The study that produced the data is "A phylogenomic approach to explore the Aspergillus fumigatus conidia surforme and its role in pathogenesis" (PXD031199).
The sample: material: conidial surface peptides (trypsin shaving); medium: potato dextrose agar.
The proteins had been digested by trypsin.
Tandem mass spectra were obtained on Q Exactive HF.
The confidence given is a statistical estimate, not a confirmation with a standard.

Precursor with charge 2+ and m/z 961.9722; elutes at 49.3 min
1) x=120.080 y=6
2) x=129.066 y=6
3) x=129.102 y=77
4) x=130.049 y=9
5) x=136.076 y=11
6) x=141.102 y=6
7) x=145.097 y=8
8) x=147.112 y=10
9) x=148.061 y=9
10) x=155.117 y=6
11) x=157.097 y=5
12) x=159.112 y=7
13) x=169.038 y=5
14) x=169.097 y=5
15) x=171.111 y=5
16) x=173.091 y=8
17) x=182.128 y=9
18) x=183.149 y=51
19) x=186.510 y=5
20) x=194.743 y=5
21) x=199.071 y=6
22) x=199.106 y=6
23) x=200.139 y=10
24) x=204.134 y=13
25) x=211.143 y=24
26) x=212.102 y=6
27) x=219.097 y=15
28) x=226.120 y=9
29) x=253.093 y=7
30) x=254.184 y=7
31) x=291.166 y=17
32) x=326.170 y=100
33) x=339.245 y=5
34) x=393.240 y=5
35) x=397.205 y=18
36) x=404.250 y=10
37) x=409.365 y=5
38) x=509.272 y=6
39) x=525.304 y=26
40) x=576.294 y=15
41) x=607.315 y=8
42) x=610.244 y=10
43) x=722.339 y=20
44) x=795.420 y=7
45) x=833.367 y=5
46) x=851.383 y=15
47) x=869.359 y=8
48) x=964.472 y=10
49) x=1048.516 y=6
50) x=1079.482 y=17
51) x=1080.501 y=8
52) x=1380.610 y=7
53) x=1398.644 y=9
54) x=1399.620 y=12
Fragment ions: 148.061 = y1 +E; 219.097 = y2 +A; 1398.644 = y13; 200.139 = b2 +KA; 525.304 = b5 +PLD; 130.049 = y1-18; 1380.610 = y13-18; 182.128 = b2-18
Best candidate: KAPLDPLTSAHDELDTAE, probability 60%; else none of these, probability 40%
Observed mass: 1921.930 Da